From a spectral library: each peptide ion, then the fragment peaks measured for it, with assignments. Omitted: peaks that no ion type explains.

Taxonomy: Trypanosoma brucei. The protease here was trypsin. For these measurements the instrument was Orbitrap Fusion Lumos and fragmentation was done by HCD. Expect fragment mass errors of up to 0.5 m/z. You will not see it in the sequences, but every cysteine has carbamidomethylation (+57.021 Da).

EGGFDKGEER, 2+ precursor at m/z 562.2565
	553.5 9999 precursor-H2O++
	490.3 5497 y4+
	497.9 4450 y9++
	618.3 3530 y5+
	733.4 3274 y6+
	304.2 3215 y2+
	120.1 2868 immonium F
	469.4 2450 y8++
	175.1 2021 y1+
	244.1 1752 b3+
	440.9 1500 y7++
	734.4 1279 y6+ 13C
	309.8 1211 y5++
	491.3 1094 y4+ 13C
	226.1 893 b3-H2O+
	367.2 866 y6++
	619.3 842 y5+ 13C
	169.0 770 b2-H2O+
	373.1 605 b4-H2O+
	937.6 594 y8+
	433.3 588 y3+
	880.5 528 y7+
	820.4 524 b8+
	802.4 501 b8-H2O+
	363.2 436 a4+
	187.1 413 b2+
	158.1 411 y1-NH3+
Certainty: 0.99

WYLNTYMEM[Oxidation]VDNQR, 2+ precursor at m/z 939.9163
	322.2 9999 a2+
	350.2 5697 b2+
	417.3 4202 y3+
	1416.7 2907 y11+
	532.3 2766 y4+
	1038.5 2673 y8+
	907.4 2349 y7+
	1201.6 2341 y9+
	1417.7 1972 y11+ 13C
	560.2 1952 b4-NH3+
	175.1 1924 y1+
	778.4 1839 y6+
Certainty: 0.98

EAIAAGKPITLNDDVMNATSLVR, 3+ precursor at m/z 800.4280
	891.6 9999 y8+
	760.5 7372 y7+
	201.2 5912 b2+
	892.6 4221 y8+ 13C
	646.5 3772 y6+
	575.4 3652 y5+
	761.5 3000 y7+ 13C
	314.2 2903 b3+
	990.7 2751 y9+
	296.2 2514 b3-H2O+
	1334.7 2484 y12+
	367.2 2389 b4-H2O+
	173.1 2375 a2+
	1759.0 2239 y16+
	183.2 2163 b2-H2O+
	1105.6 2153 y10+
	1760.0 2107 y16+ 13C
	474.4 1996 y4+
	647.4 1959 y6+ 13C
	1220.7 1889 y11+
	954.6 1876 b19-H2O++
	175.2 1850 y1+
	1335.7 1799 y12+ 13C
	1008.3 1745 y19++
Certainty: 0.99